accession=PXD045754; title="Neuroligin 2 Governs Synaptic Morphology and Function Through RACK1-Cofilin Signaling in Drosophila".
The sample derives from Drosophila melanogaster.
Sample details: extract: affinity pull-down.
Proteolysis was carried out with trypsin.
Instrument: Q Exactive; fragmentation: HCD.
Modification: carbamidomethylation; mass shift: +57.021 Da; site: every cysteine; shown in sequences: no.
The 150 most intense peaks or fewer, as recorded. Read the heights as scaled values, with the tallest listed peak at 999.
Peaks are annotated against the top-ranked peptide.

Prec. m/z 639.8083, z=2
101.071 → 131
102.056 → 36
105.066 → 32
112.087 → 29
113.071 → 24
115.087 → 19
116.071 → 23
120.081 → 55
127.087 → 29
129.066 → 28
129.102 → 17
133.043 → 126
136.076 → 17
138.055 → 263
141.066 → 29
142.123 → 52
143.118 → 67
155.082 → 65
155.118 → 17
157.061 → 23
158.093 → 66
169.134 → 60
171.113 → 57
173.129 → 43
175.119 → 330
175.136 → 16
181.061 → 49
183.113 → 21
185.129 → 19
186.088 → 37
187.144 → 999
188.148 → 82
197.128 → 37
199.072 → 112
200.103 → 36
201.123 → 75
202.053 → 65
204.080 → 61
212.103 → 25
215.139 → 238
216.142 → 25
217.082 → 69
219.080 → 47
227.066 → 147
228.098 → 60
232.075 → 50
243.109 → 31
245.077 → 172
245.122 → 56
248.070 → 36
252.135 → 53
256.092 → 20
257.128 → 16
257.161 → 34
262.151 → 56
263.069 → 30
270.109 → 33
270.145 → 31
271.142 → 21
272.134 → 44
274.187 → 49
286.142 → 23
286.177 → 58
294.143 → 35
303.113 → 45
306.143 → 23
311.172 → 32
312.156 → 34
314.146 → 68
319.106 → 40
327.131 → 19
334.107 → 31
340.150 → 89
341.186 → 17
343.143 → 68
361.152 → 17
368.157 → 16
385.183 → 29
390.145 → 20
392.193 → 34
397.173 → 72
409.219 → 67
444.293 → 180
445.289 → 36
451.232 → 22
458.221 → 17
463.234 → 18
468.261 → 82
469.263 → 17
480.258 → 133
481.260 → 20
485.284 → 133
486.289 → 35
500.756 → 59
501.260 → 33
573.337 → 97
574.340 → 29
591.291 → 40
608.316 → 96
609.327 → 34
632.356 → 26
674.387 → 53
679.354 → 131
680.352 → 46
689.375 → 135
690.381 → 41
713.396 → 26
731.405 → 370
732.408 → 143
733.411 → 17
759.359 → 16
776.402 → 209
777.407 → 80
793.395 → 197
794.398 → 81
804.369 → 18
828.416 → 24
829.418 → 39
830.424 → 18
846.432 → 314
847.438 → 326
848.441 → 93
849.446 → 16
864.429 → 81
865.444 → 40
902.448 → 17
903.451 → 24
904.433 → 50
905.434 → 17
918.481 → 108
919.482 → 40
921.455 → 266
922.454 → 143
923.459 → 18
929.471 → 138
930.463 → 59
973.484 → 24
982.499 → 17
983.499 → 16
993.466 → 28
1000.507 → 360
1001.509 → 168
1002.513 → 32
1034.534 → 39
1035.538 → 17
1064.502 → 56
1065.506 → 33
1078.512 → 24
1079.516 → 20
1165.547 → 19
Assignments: {"175.119": "y1 +R", "262.151": "y2 +S", "409.219": "y3 +F", "480.258": "y4 +A", "608.316": "y5 +Q", "679.354": "y6 +A", "793.395": "y7 +N", "864.429": "y8 +A", "921.455": "y9 +G", "1034.534": "y10 +L", "245.077": "b2 +ED", "158.093": "y1-NH3", "245.122": "y2-NH3", "392.193": "y3-NH3", "463.234": "y4-NH3", "591.291": "y5-NH3", "903.451": "y9-H2O", "904.433": "y9-NH3", "227.066": "b2-H2O", "340.150": "b3-H2O", "397.173": "b4-H2O", "102.056": "a1", "217.082": "a2", "243.109": "internal-GAN", "271.142": "internal-AQA", "286.142": "internal-DLG", "306.143": "internal-AFS", "314.146": "internal-NAQ", "385.183": "internal-ANAQ", "101.071": "imm(Q)", "112.087": "imm(R-NH3)", "120.081": "imm(F)", "481.260": "y4 iso1", "680.352": "y6 iso1", "794.398": "y7 iso1", "905.434": "y9-NH3 iso1", "922.454": "y9 iso1", "923.459": "y9 iso2", "1035.538": "y10 iso1"}
Leading candidate: EDLGANAQAFSR
Probability correct: 99%
Mods: none | Molecular formula: C53H83N17O20 | Mass error: +1.6 ppm | Share of listed intensity explained: 28% | Bond coverage: 10 of 11 | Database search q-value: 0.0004 | Order not shown by the fragments: E1-D2